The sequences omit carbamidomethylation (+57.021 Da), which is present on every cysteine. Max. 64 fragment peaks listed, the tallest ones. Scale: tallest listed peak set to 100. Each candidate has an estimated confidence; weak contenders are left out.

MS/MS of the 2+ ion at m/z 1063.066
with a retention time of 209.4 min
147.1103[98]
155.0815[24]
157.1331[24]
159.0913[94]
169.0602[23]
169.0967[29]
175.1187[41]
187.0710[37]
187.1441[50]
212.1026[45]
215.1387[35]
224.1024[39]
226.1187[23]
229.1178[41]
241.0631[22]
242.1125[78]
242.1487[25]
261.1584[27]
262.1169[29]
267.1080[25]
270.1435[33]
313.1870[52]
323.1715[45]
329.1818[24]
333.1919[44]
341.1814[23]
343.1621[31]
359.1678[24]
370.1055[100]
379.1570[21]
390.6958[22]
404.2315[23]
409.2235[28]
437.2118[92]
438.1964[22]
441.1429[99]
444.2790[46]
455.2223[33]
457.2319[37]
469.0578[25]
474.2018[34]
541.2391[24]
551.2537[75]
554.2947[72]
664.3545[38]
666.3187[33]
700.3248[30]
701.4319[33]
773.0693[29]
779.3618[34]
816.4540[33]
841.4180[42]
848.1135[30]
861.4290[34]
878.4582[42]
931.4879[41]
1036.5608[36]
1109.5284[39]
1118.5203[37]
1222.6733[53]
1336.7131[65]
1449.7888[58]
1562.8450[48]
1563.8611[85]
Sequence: EGVPGSVNVELLDDIIAAWK - probable, 90%
Molecular formula: C96H153N23O31; Bond coverage: 7 of 19; Source protein: Cathepsin L3 (CL3, B4XC67); Protein positions: 42-61; Taxon: Schistosoma mansoni; Residues the ladder does not order: E1-G2, V3-L12, I15-A17
Peak labels:
147.1103[98] "y1"
155.0815[24] "unassigned"
157.1331[24] "unassigned"
159.0913[94] "immonium W"
169.0602[23] "b2-H2O"
169.0967[29] "unassigned"
175.1187[41] "unassigned"
187.0710[37] "b2"
187.1441[50] "unassigned"
212.1026[45] "unassigned"
215.1387[35] "unassigned"
224.1024[39] "unassigned"
226.1187[23] "unassigned"
229.1178[41] "unassigned"
241.0631[22] "unassigned"
242.1125[78] "unassigned"
242.1487[25] "unassigned"
261.1584[27] "unassigned"
262.1169[29] "unassigned"
267.1080[25] "unassigned"
270.1435[33] "unassigned"
313.1870[52] "unassigned"
323.1715[45] "unassigned"
329.1818[24] "unassigned"
333.1919[44] "y2"
341.1814[23] "unassigned"
343.1621[31] "unassigned"
359.1678[24] "unassigned"
370.1055[100] "unassigned"
379.1570[21] "unassigned"
390.6958[22] "unassigned"
404.2315[23] "y3"
409.2235[28] "unassigned"
437.2118[92] "unassigned"
438.1964[22] "unassigned"
441.1429[99] "unassigned"
444.2790[46] "unassigned"
455.2223[33] "unassigned"
457.2319[37] "unassigned"
469.0578[25] "unassigned"
474.2018[34] "unassigned"
541.2391[24] "unassigned"
551.2537[75] "unassigned"
554.2947[72] "unassigned"
664.3545[38] "unassigned"
666.3187[33] "unassigned"
700.3248[30] "unassigned"
701.4319[33] "y6"
773.0693[29] "unassigned"
779.3618[34] "unassigned"
816.4540[33] "y7"
841.4180[42] "unassigned"
848.1135[30] "unassigned"
861.4290[34] "unassigned"
878.4582[42] "unassigned"
931.4879[41] "y8"
1036.5608[36] "unassigned"
1109.5284[39] "unassigned"
1118.5203[37] "unassigned"
1222.6733[53] "unassigned"
1336.7131[65] "unassigned"
1449.7888[58] "unassigned"
1562.8450[48] "unassigned"
1563.8611[85] "unassigned"

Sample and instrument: This sample is of Schistosoma mansoni origin. The protein sample was treated with trypsin for digestion.